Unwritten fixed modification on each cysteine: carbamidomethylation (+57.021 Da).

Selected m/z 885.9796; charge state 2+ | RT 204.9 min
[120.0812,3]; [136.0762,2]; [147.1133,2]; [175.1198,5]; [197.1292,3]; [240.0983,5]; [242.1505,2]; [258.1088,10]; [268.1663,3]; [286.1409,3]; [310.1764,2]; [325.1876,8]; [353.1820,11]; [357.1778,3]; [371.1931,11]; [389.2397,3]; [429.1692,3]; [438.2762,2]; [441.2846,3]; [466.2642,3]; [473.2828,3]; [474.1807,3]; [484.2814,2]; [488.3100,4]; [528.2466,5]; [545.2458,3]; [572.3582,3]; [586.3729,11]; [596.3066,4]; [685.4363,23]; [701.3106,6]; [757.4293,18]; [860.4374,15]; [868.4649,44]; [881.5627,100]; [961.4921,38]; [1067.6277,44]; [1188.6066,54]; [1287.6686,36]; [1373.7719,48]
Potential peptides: {"EQLLVNLTGEADVLEK": "very strong"}
Elemental formula: C77H131N19O28; Theoretical neutral mass: 1769.9411 Da; Intensity explained: 39%; Bond coverage: 9 of 15; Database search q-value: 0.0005; Precursor neutral mass: 1769.945 Da; Residues whose order the peaks leave open: E1-Q2, N6-L7, G9-D12, L14-E15
Peak assignments: y1 147.1133, y3 389.2397, y4 488.3100, y8 860.4374, y9 961.4921, y11 1188.6066, y12 1287.6686, y14²⁺ 757.4293, b2 258.1088, b3 371.1931, b4 484.2814, b2-H2O 240.0983, b3-H2O 353.1820, b4-H2O 466.2642, int. ADV 286.1409

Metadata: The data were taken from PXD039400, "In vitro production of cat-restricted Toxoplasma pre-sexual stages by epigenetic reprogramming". Organisms in this study: Homo sapiens and Toxoplasma gondii RH. Sample details: strain: RH AP2XII-1 mAID / AP2XI-2 mAID; material: infected human foreskin fibroblast cells; genotype: AP2XII-1 and AP2XI-2 conditional double knockdown (auxin-inducible degron); treatment: indole-3-acetic acid (AP2 depletion); time: 48 h; medium: DMEM with 10% fetal bovine serum. Protein digestion was performed with trypsin. Measured on Q Exactive HF.